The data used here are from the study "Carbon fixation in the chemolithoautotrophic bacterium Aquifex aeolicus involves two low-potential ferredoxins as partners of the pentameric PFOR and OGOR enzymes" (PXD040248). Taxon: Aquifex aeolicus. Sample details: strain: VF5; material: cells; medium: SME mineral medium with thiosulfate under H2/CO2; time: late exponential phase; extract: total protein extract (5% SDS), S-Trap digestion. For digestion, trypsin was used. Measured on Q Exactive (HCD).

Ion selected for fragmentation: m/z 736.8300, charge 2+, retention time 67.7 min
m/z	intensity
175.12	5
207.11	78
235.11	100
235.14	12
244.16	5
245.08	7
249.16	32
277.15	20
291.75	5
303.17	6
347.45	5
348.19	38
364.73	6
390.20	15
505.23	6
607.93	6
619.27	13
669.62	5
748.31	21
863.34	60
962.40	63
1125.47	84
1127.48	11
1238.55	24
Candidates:
1. AYIYVDENDNEK | 0.99
PTMs: none; Chemical formula: C64H93N15O25; Calculated mass: 1471.6467 Da; Intensity explained: 89%; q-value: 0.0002; From protein: Propionate--CoA ligase (acs, O67872); Residues: 98-109; Observed mass: 1471.645 Da; Termini: one end was not made by the enzyme
Fragment ions: a2 207.11; b2 235.11; internal DE 245.08; internal YI-CO 249.16; internal YI 277.15; b3 348.19; y3 390.20; y4 505.23; y5 619.27; y6 748.31; y7 863.34; y8 962.40; y9 1125.47; y10 1238.55